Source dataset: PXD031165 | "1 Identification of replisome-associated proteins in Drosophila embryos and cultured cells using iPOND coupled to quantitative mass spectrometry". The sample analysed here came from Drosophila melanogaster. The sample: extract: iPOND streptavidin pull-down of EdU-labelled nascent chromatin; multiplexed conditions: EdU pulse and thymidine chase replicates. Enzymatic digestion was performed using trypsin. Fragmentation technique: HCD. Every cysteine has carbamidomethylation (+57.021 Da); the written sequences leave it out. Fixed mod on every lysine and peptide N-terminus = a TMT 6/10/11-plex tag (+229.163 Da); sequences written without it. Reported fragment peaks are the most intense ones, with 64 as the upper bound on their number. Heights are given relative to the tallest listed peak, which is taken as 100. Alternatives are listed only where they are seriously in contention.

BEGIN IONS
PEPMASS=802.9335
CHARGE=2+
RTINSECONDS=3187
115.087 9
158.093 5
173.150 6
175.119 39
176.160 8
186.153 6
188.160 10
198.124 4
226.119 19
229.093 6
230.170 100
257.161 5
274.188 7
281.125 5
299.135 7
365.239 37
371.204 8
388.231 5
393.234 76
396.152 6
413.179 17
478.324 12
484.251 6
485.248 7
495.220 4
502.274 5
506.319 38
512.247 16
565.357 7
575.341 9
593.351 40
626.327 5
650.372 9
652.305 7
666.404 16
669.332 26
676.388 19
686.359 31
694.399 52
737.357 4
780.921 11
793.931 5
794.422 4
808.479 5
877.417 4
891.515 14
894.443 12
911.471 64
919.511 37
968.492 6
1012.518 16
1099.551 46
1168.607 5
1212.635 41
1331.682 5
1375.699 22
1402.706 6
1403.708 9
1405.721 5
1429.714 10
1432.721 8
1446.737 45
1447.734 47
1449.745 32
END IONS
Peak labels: y1 +R (175.119), y2 +V (274.188), y3 +N (388.231), y4 +N (502.274), y6 +PS (686.359), y8 +PQ (911.471), y9 +T (1012.518), y10 +S (1099.551), y11 +L (1212.635), b1 +Y (393.234), b2 +L (506.319), b3 +S (593.351), b4 +T (694.399), b6 +PQ (919.511), b10 (1331.682), y1-NH3 (158.093), y2-NH3 (257.161), y3-NH3 (371.204), y4-NH3 (485.248), y6-NH3 (669.332), y8-NH3 (894.443), b3-H2O (575.341), b4-H2O (676.388), a1 (365.239), a2 (478.324), a3 (565.357), a4 (666.404), a6 (891.515), parent-H2O(2+) (793.931), parent-NH3(2+) (794.422), internal PQ-CO (198.124), internal PQ (226.119), internal NN (229.093), internal PSN-H2O (281.125), internal PSN (299.135), internal PSNN (413.179), internal PSNNV (512.247), whole tag (230.170)
Ranked matches:
- YLSTPQPSNNVR (0.99)
Modifications: only the fixed ones | Formula: C67[13C]4H114N19[15N]O22 | Theoretical neutral mass: 1603.8521 Da | Precursor mass error: +0.2 ppm | Intensity explained: 74% | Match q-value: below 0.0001 | Measured neutral mass: 1603.852 Da | Residues whose order the peaks leave open: P5-Q6, P7-S8